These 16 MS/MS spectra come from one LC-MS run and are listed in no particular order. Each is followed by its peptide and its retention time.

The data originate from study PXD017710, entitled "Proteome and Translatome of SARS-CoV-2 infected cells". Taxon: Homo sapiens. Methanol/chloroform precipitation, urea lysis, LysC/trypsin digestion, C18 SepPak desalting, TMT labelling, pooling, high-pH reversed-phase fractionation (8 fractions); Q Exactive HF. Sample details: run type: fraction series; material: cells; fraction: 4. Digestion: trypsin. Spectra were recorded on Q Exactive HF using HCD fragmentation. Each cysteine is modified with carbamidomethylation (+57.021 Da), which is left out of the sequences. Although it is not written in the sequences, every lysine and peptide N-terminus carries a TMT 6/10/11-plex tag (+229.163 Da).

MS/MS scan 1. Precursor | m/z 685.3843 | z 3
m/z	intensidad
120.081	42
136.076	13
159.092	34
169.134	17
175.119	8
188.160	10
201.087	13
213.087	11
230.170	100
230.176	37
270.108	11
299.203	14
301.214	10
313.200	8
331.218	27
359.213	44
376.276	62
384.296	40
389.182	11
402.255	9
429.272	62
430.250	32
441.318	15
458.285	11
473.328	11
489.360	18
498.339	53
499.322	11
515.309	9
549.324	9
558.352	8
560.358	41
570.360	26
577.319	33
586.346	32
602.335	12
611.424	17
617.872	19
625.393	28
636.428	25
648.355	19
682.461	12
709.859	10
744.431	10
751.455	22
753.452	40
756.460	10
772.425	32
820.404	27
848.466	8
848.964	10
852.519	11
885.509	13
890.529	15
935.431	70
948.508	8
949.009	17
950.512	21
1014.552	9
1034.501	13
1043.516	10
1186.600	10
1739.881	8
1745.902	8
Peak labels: 376.276 y1, 489.360 y2, 636.428 y3, 751.455 y4, 560.358 y7^2, 617.872 y8^2, 848.466 y13^2, 359.213 b1, 430.250 b2, 577.319 b3, 648.355 b4, 820.404 b6, 935.431 b7, 1034.501 b8, 709.859 b11^2, 890.529 y5-NH3, 331.218 a1, 402.255 a2, 549.324 a3, 120.081 F immonium, 230.170 intact tag, 848.964 y13^2 13C
Proposed sequence: EAFAGDDVIRDFLK
Confidence in the match: confident, 99%
Recorded at 122.0 min

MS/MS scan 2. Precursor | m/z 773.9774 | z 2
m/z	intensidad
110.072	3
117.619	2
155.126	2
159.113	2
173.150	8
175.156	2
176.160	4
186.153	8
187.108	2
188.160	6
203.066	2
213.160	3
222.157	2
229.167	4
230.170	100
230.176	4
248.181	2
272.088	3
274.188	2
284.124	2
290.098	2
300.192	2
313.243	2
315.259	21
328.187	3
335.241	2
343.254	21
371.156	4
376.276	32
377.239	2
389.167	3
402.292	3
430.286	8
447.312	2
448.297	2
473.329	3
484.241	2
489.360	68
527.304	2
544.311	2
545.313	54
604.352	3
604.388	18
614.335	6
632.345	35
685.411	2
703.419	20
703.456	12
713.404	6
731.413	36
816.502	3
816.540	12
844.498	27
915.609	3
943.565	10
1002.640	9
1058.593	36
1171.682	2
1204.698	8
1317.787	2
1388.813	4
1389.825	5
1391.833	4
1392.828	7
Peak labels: 376.276 y1, 489.360 y2, 604.388 y3, 703.456 y4, 816.540 y5, 915.609 y6, 1002.640 y7, 1204.698 y9, 343.254 b1, 430.286 b2, 545.313 b3, 632.345 b4, 731.413 b5, 844.498 b6, 943.565 b7, 1058.593 b8, 1171.682 b9, 527.304 b3-H2O, 614.335 b4-H2O, 713.404 b5-H2O, 315.259 a1, 402.292 a2, 604.352 a4, 703.419 a5, 816.502 a6, 159.113 int SV-CO, 187.108 int SV, 203.066 int SD, 213.160 int VL, 272.088 int SDS-H2O, 290.098 int SDS, 300.192 int SVL, 328.187 int LVD, 389.167 int SDSV, 230.170 intact tag
Proposed sequence: ISDSVLVDIK
Confidence in the match: confident, 99%
Recorded at 100.9 min

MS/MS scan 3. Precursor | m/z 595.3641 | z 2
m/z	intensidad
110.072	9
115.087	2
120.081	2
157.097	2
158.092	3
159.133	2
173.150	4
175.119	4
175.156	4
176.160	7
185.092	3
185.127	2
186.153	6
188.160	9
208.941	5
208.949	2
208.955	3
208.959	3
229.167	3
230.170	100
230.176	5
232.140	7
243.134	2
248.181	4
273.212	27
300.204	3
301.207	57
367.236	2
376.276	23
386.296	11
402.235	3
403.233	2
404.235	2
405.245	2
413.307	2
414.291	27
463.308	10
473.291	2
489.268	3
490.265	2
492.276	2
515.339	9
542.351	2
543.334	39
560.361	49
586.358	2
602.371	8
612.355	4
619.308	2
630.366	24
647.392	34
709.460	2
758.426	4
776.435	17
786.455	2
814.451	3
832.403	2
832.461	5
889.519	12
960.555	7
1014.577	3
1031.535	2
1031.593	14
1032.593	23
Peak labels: 376.276 y1, 463.308 y2, 560.361 y3, 647.392 y4, 776.435 y5, 889.519 y6, 301.207 b1, 414.291 b2, 543.334 b3, 630.366 b4, 814.451 b6, 542.351 y3-H2O, 758.426 y5-H2O, 612.355 b4-H2O, 273.212 a1, 386.296 a2, 515.339 a3, 602.371 a4, 786.455 a6, 586.358 parent-H2O^2, 157.097 int SP-CO, 185.092 int SP, 243.134 int IE, 230.170 intact tag
Proposed sequence: AIESPSK
Confidence in the match: confident, 99%
Recorded at 29.8 min

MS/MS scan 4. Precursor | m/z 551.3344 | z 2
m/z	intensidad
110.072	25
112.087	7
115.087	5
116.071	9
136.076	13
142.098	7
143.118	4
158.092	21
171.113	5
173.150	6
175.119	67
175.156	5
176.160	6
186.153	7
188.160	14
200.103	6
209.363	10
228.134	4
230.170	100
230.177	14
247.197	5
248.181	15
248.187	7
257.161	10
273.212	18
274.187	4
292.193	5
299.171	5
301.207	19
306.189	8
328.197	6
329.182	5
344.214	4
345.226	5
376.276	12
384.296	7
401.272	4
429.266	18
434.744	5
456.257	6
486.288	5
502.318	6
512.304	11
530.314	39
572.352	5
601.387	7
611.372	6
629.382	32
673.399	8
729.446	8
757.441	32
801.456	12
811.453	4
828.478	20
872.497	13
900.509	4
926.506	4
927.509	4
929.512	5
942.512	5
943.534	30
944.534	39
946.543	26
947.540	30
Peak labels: 175.119 y1, 274.187 y2, 345.226 y3, 572.352 y5, 673.399 y6, 801.456 y7, 301.207 b1, 429.266 b2, 530.314 b3, 629.382 b4, 757.441 b5, 828.478 b6, 158.092 y1-NH3, 257.161 y2-NH3, 328.197 y3-NH3, 456.257 y4-NH3, 512.304 b3-H2O, 611.372 b4-H2O, 811.453 b6-NH3, 273.212 a1, 401.272 a2, 502.318 a3, 601.387 a4, 729.446 a5, 143.118 int AV-CO, 171.113 int AV, 200.103 int QA, 228.134 int VQ, 299.171 int VQA, 329.182 int QTV, 112.087 R-NH3 immonium, 230.170 intact tag
Proposed sequence: AQTVQAVR
Confidence in the match: confident, 99%
Recorded at 16.2 min

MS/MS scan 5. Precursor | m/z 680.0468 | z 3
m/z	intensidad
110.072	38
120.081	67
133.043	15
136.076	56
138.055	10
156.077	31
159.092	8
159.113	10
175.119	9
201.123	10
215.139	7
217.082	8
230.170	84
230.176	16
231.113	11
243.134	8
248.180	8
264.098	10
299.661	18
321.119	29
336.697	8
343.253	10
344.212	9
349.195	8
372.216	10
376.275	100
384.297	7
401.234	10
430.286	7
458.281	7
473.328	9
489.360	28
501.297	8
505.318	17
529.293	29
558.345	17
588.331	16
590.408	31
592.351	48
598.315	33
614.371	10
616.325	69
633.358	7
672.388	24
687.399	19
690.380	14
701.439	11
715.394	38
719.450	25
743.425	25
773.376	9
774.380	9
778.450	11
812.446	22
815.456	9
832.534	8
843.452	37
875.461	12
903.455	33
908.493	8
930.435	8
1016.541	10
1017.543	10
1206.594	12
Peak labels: 376.275 y1, 489.360 y2, 590.408 y3, 719.450 y4, 832.534 y5, 344.212 b2, 401.234 b3, 529.293 b4, 616.325 b5, 715.394 b6, 843.452 b7, 1206.594 b10, 701.439 y4-H2O, 598.315 b5-H2O, 501.297 a4, 588.331 a5, 687.399 a6, 815.456 a7, 120.081 F immonium, 230.170 intact tag
Proposed sequence: GGGQSVQFTDIETLK
Confidence in the match: confident, 99%
Recorded at 90.2 min

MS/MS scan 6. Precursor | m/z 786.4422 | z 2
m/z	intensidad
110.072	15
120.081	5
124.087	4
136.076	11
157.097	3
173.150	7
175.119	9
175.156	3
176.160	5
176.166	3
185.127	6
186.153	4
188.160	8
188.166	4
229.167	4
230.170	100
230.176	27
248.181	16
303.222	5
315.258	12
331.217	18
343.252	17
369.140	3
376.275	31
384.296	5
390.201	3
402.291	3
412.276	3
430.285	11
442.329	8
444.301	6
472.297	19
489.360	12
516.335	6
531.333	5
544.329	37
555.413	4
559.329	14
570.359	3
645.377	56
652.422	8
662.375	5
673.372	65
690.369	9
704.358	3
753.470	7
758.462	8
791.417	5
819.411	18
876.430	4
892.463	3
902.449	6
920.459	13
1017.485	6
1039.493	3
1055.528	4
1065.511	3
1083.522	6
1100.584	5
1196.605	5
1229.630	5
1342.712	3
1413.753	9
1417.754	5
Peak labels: 376.275 y1, 489.360 y2, 652.422 y3, 753.470 y4, 1100.584 y7, 1229.630 y8, 343.252 b1, 472.297 b2, 559.329 b3, 690.369 b4, 819.411 b5, 920.459 b6, 1083.522 b7, 1196.605 b8, 902.449 b6-H2O, 1065.511 b7-H2O, 315.258 a1, 444.301 a2, 531.333 a3, 662.375 a4, 791.417 a5, 892.463 a6, 1055.528 a7, 136.076 Y immonium, 230.170 intact tag
Proposed sequence: LESMETYLK
Confidence in the match: confident, 99%
Recorded at 95.3 min

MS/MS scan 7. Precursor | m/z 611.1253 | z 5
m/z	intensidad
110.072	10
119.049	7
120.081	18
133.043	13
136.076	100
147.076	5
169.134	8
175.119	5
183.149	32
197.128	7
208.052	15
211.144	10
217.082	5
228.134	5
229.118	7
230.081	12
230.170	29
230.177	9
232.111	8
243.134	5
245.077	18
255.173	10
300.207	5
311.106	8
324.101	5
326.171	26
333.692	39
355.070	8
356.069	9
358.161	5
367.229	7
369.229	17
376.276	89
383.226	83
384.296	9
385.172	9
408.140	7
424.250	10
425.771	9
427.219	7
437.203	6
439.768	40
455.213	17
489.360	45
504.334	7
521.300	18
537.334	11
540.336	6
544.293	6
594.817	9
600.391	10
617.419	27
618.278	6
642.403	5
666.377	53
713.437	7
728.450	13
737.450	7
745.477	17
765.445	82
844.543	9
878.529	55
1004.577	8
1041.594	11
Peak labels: 376.276 y1, 489.360 y2, 617.419 y3, 745.477 y4, 844.543 y5, 1004.577 y6, 367.229 b1, 424.250 b2, 537.334 b3, 666.377 b4, 333.692 b4^2, 765.445 b5, 383.226 b5^2, 878.529 b6, 439.768 b6^2, 1041.594 b7, 521.300 b7^2, 594.817 b8^2, 600.391 y3-NH3, 728.450 y4-NH3, 737.450 a5, 183.149 int PI-CO, 211.144 int PI, 217.082 int DE-CO, 228.134 int VQ, 229.118 int EV, 243.134 int LE, 245.077 int DE, 311.106 int YM(+15.99), 324.101 int YC, 326.171 int PID, 358.161 int IDE, 408.140 int DEY, 455.213 int EPID, 618.278 int PIDEY, 110.072 H immonium, 133.043 C(cam) immonium, 136.076 Y immonium, 230.170 intact tag
Proposed sequence: HGLEVIYM(+15.99)IEPIDEYCVQQLK
Confidence in the match: confident, 99%
Recorded at 121.8 min

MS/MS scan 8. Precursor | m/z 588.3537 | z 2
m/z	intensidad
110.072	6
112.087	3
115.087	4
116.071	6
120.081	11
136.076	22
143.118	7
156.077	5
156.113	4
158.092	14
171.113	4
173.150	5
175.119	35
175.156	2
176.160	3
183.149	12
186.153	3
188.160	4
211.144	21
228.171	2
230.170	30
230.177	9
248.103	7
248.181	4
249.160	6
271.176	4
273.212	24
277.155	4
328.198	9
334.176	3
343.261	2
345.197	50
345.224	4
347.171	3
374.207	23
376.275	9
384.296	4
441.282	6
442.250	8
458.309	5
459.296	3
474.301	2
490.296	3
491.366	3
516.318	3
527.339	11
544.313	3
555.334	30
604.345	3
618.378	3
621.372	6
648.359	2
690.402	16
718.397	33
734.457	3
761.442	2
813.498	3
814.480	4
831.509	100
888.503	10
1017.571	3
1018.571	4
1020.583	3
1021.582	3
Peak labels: 175.119 y1, 345.224 y3, 458.309 y4, 621.372 y5, 734.457 y6, 831.509 y7, 345.197 b1, 442.250 b2, 555.334 b3, 718.397 b4, 888.503 b6, 158.092 y1-NH3, 271.176 y2-NH3, 328.198 y3-NH3, 441.282 y4-NH3, 604.345 y5-NH3, 814.480 y7-NH3, 527.339 a3, 690.402 a4, 143.118 int IG-CO, 171.113 int IG, 183.149 int PL-CO, 211.144 int PL, 249.160 int LY-CO, 277.155 int LY, 334.176 int YIG, 374.207 int PLY, 544.313 int PLYIG, 112.087 R-NH3 immonium, 136.076 Y immonium, 230.170 intact tag
Proposed sequence: DPLYIGLR
Confidence in the match: confident, 99%
Recorded at 80.0 min

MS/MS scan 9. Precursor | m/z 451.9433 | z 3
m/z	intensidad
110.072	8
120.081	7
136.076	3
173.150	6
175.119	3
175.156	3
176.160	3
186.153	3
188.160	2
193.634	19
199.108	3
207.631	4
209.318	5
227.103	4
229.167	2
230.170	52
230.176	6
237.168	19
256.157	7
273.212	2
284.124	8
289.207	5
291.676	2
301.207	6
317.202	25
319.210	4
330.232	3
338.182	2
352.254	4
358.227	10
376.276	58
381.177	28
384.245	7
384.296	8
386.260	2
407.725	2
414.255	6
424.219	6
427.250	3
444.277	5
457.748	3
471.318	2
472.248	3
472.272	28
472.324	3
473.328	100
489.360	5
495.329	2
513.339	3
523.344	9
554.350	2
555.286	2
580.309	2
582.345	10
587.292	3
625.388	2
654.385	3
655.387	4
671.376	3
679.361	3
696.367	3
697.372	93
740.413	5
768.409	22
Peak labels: 376.276 y1, 473.328 y2, 237.168 y2^2, 317.202 b1, 414.255 b2, 582.345 b4, 697.372 b5, 768.409 b6, 679.361 b5-H2O, 289.207 a1, 386.260 a2, 554.350 a4, 740.413 a6, 284.124 int PAD, 381.177 int PPAD, 230.170 intact tag
Proposed sequence: SPPADAIPK
Confidence in the match: confident, 99%
Recorded at 47.0 min

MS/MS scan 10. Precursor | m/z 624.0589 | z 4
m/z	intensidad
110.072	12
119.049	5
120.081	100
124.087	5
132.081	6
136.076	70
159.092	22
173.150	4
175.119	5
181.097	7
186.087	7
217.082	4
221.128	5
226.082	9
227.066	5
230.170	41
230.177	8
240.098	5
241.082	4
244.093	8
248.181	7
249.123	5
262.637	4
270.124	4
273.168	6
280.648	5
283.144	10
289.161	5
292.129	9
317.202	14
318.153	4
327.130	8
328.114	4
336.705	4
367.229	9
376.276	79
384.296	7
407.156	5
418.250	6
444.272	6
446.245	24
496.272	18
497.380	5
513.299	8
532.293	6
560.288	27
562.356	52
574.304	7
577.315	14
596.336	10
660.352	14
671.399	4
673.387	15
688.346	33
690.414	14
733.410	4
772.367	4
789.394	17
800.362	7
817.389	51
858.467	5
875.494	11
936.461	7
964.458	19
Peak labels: 376.276 y1, 562.356 y2, 690.414 y3, 875.494 y5, 317.202 b1, 446.245 b2, 560.288 b3, 688.346 b4, 817.389 b5, 964.458 b6, 273.168 y2-NH3^2, 673.387 y3-NH3, 858.467 y5-NH3, 800.362 b5-NH3, 418.250 a2, 532.293 a3, 660.352 a4, 789.394 a5, 936.461 a6, 186.087 int GQ, 217.082 int DT, 221.128 int TF-CO, 226.082 int EN-H2O, 244.093 int EN, 249.123 int TF, 292.129 int YQ, 407.156 int YQD, 120.081 F immonium, 136.076 Y immonium, 159.092 W immonium, 230.170 intact tag
Proposed sequence: SENQEFYQDTFGQQWK
Confidence in the match: confident, 99%
Recorded at 92.1 min

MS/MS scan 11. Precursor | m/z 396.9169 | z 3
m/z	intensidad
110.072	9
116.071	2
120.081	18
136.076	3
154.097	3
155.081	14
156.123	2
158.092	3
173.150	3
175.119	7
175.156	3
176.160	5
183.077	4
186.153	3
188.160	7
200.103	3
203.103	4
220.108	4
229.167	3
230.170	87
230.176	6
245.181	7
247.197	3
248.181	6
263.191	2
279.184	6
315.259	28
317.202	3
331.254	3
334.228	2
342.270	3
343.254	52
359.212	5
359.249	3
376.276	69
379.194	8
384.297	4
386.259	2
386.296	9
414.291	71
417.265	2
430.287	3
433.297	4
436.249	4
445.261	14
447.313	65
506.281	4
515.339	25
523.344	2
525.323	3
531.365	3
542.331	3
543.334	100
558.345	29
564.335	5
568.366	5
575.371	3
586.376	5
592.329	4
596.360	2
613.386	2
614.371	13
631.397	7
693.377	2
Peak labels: 376.276 y1, 447.313 y2, 575.371 y3, 343.254 b1, 414.291 b2, 543.334 b3, 614.371 b4, 359.249 y1-NH3, 430.287 y2-NH3, 558.345 y3-NH3, 525.323 b3-H2O, 596.360 b4-H2O, 315.259 a1, 386.296 a2, 515.339 a3, 586.376 a4, 200.103 int AQ, 230.170 intact tag
Proposed sequence: IAEAQAK
Confidence in the match: confident, 98%
Recorded at 28.3 min

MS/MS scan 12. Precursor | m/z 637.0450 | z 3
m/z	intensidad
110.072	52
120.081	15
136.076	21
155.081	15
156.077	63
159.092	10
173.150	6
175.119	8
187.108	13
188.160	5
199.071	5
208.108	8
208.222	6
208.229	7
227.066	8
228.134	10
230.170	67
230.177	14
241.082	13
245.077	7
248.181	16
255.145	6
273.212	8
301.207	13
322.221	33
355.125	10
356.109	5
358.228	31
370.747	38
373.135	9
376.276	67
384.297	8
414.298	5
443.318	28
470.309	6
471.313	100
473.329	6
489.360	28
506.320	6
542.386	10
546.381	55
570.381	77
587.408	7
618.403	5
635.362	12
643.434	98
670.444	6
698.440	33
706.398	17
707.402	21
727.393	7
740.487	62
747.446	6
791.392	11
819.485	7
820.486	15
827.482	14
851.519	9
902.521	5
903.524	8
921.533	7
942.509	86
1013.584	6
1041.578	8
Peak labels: 376.276 y1, 489.360 y2, 546.381 y3, 643.434 y4, 322.221 y4^2, 740.487 y5, 370.747 y5^2, 301.207 b1, 358.228 b2, 471.313 b3, 570.381 b4, 698.440 b5, 827.482 b6, 942.509 b7, 1041.578 b8, 851.519 y6-NH3, 273.212 a1, 443.318 a3, 542.386 a4, 670.444 a5, 1013.584 a8, 155.081 int PG, 227.066 int ED-H2O, 228.134 int VQ, 245.077 int ED, 355.125 int QED-H2O, 373.135 int QED, 230.170 intact tag
Proposed sequence: AGIVQEDVQPPGLK
Confidence in the match: confident, 99%
Recorded at 79.6 min

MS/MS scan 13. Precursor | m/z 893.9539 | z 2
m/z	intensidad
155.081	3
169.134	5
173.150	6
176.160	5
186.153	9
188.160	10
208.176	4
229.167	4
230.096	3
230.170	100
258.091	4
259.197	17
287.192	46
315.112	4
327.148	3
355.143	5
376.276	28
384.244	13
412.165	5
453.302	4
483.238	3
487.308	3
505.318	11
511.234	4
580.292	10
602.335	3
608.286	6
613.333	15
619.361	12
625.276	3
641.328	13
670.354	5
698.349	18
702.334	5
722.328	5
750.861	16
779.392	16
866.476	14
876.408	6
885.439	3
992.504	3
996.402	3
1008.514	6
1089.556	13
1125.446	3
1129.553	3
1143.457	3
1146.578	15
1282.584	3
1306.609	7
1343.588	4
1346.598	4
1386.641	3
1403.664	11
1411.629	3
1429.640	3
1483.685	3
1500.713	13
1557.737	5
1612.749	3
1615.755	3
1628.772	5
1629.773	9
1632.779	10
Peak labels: 376.276 y1, 505.318 y2, 619.361 y3, 779.392 y4, 992.504 y6, 1089.556 y7, 1146.578 y8, 1306.609 y9, 1403.664 y10, 702.334 y10^2, 1500.713 y11, 750.861 y11^2, 287.192 b1, 384.244 b2, 641.328 b4, 698.349 b5, 1008.514 b8, 1282.584 b10, 1411.629 b11, 487.308 y2-H2O, 602.335 y3-NH3, 876.408 y5-NH3, 1129.553 y8-NH3, 1386.641 y10-NH3, 1483.685 y11-NH3, 259.197 a1, 453.302 a3, 613.333 a4, 670.354 a5, 885.439 parent-NH3^2, 155.081 int GP, 230.096 int PC-CO, 258.091 int PC, 315.112 int PCG, 355.143 int PPC, 412.165 int PPCG, 511.234 int PCGPV, 608.286 int PPCGPV, 625.276 int PCGPVN, 230.170 intact tag
Proposed sequence: GPPCGPVNCNEK
Confidence in the match: confident, 99%
Recorded at 31.6 min

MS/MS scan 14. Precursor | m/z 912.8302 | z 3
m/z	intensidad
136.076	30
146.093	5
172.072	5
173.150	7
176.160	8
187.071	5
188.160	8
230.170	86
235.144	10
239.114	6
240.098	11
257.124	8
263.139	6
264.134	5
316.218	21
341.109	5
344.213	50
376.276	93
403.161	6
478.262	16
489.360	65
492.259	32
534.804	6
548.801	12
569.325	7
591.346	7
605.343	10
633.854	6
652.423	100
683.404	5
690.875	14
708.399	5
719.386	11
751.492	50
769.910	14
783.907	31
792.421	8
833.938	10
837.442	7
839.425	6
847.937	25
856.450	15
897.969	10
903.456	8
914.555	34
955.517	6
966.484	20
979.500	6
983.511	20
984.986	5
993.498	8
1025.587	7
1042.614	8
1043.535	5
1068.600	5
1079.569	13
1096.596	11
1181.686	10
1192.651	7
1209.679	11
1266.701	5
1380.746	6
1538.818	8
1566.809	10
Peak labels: 376.276 y1, 489.360 y2, 652.423 y3, 751.492 y4, 914.555 y5, 1042.614 y6, 344.213 b1, 569.325 b3, 983.511 b6, 492.259 b6^2, 1096.596 b7, 548.801 b7^2, 1209.679 b8, 605.343 b8^2, 1266.701 b9, 633.854 b9^2, 1380.746 b10, 690.875 b10^2, 719.386 b11^2, 1566.809 b12, 783.907 b12^2, 847.937 b13^2, 993.498 b15^2, 1025.587 y6-NH3, 708.399 b4-NH3, 837.442 b5-NH3, 966.484 b6-NH3, 1079.569 b7-NH3, 1192.651 b8-NH3, 839.425 b13-NH3^2, 903.456 b14-NH3^2, 984.986 b15-NH3^2, 316.218 a1, 955.517 a6, 1068.600 a7, 1181.686 a8, 1538.818 a12, 172.072 int GN, 187.071 int GE, 235.144 int YV-CO, 257.124 int QQ, 263.139 int YV, 136.076 Y immonium, 230.170 intact tag
Proposed sequence: NPQREEIIGNGEQQYVYLK
Confidence in the match: confident, 99%
Recorded at 73.3 min

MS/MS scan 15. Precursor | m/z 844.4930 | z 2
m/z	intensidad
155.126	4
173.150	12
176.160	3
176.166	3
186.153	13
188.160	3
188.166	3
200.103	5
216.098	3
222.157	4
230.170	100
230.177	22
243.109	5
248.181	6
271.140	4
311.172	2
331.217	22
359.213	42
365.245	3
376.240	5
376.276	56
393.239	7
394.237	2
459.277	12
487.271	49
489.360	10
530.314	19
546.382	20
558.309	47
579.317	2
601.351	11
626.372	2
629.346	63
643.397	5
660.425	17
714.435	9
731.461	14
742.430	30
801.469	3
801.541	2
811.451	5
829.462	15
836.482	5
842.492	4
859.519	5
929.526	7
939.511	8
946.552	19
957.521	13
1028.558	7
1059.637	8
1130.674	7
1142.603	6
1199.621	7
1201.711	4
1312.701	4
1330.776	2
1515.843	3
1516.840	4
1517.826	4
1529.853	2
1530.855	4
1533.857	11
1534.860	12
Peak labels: 376.276 y1, 489.360 y2, 546.382 y3, 660.425 y4, 731.461 y5, 859.519 y6, 946.552 y7, 1059.637 y8, 1130.674 y9, 1201.711 y10, 359.213 b1, 487.271 b2, 558.309 b3, 629.346 b4, 742.430 b5, 829.462 b6, 957.521 b7, 1028.558 b8, 1142.603 b9, 1199.621 b10, 1312.701 b11, 643.397 y4-NH3, 714.435 y5-NH3, 842.492 y6-NH3, 929.526 y7-NH3, 811.451 b6-H2O, 939.511 b7-H2O, 331.217 a1, 459.277 a2, 601.351 a4, 801.469 a6, 200.103 int QA, 216.098 int SQ, 243.109 int ANG, 271.140 int QAA, 230.170 intact tag
Proposed sequence: EQAALSQANGIK
Confidence in the match: confident, 99%
Recorded at 48.4 min

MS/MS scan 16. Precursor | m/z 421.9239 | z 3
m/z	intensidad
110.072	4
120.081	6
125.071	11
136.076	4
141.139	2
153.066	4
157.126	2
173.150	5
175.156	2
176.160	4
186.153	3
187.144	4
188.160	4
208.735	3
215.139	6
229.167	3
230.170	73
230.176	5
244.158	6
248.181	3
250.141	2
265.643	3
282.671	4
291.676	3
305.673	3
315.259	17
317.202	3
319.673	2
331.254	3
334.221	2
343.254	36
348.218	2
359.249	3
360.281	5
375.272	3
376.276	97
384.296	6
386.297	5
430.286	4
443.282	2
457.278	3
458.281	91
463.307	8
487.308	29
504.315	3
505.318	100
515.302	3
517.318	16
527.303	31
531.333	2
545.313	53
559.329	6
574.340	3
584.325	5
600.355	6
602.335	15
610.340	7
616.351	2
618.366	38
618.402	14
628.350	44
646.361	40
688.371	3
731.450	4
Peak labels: 376.276 y1, 505.318 y2, 618.402 y3, 343.254 b1, 458.281 b2, 545.313 b3, 646.361 b4, 359.249 y1-NH3, 487.308 y2-H2O, 244.158 y2-H2O^2, 527.303 b3-H2O, 628.350 b4-H2O, 315.259 a1, 430.286 a2, 517.318 a3, 618.366 a4, 187.144 int TL-CO, 215.139 int TL, 230.170 intact tag
Proposed sequence: LDSTLEK
Confidence in the match: confident, 99%
Recorded at 55.6 min